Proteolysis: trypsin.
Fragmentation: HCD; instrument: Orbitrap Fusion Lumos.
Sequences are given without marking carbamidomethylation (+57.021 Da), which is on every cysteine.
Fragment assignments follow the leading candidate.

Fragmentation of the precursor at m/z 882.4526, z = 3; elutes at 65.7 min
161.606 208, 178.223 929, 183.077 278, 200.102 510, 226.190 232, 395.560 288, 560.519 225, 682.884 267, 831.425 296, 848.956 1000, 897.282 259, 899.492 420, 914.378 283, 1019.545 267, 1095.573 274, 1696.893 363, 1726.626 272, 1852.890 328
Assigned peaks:
899.49 → y8
1696.89 → y15
848.96 → y15 2+
1019.55 → y18 2+ +DLI
200.10 → b2 +AQ
183.08 → b2-NH3
Best match: AQMNYDLIPSVIYTHPEIAWVGK
Confidence: 0.60
Next best: -